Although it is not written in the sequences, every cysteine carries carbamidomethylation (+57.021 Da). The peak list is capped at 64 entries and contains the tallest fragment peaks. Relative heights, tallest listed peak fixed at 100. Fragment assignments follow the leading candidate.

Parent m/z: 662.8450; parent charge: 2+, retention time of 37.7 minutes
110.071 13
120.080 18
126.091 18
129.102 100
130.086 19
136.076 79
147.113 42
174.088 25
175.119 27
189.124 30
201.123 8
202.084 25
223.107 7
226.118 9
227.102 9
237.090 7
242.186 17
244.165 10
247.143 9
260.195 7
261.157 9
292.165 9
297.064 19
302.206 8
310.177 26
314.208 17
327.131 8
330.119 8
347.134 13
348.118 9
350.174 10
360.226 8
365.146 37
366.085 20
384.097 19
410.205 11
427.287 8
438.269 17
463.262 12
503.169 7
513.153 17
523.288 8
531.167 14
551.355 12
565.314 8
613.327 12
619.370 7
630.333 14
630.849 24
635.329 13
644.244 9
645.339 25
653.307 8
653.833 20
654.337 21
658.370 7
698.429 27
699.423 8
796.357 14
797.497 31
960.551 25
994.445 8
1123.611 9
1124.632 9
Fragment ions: 147.113 (y1 +K); 310.177 (y2 +Y); 438.269 (y3 +K); 551.355 (y4 +L); 698.429 (y5 +F); 797.497 (y6 +V); 960.551 (y7 +Y); 1123.611 (y8 +Y); 202.084 (b2 +NS); 365.146 (b3 +Y); 129.102 (y1-H2O); 130.086 (y1-NH3); 292.165 (y2-H2O); 347.134 (b3-H2O); 348.118 (b3-NH3); 174.088 (a2); 653.833 (parent-H2O++); 654.337 (parent-NH3++); 242.186 (int(LK)); 247.143 (int(VF)); 360.226 (int(VFL)); 410.205 (int(YVF)); 120.080 (imm(F)); 136.076 (imm(Y))
Best candidate: NSYYVFLKYK (prob. 90%)
PTMs: none
Molecular formula: C66H93N13O16
Monoisotopic mass: 1323.6863 Da
Mass error: -8.2 ppm
Explained intensity: 55%
Bond coverage: 8 of 9
Residues the ladder does not order: N1-S2

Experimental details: Sample details: run type: standard. How were the ions fragmented? By HCD. Material: synthetic peptides.